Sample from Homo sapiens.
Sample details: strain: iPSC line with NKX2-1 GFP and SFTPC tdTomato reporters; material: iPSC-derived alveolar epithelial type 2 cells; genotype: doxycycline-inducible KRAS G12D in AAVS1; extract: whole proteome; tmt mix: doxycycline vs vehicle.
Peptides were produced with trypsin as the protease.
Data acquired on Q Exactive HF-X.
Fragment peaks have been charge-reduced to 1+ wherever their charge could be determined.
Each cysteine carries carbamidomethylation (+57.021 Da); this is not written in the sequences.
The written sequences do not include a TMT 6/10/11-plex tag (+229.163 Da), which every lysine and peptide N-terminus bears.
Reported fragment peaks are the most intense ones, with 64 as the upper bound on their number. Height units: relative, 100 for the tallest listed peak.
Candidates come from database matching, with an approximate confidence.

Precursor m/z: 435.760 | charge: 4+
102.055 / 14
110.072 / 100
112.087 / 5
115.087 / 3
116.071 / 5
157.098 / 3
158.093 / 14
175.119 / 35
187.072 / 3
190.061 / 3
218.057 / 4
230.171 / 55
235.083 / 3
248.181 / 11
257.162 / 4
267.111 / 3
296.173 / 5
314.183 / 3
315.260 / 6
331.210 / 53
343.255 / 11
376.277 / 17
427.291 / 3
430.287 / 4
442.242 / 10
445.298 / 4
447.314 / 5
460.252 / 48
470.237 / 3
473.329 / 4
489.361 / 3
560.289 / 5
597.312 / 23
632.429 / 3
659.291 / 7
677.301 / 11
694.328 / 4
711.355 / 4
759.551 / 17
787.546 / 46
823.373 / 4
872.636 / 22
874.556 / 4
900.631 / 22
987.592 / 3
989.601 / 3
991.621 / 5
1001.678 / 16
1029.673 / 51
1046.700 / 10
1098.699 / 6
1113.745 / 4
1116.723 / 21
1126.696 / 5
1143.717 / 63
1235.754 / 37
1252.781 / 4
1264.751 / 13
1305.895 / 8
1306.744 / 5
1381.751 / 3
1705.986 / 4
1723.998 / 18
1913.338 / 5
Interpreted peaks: 175.12 is y1, 331.21 is y3, 460.25 is y4, 597.31 is y5, 711.36 is y6, 343.26 is b1, 430.29 is b2, 787.55 is b3, 900.63 is b4, 1029.67 is b5, 1143.72 is b6, 158.09 is y1-NH3, 257.16 is y2-NH3, 314.18 is y3-NH3, 442.24 is y4-H2O, 694.33 is y6-NH3, 823.37 is y7-NH3, 1126.70 is b6-NH3, 315.26 is a1, 759.55 is a3, 872.64 is a4, 1001.68 is a5, 157.10 is int GV, 187.07 is int EG, 267.11 is int HE, 445.30 is int SK, 102.06 is immonium E, 110.07 is immonium H, 112.09 is immonium R-NH3, 230.17 is tag ion
Leading candidate: ISKIENHEGVR, 99%
Modifications: only the fixed ones
Cleavages seen: 9 of 10
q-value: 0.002
Measured neutral mass: 1739.011 Da
Residues the ladder does not order: G9-V10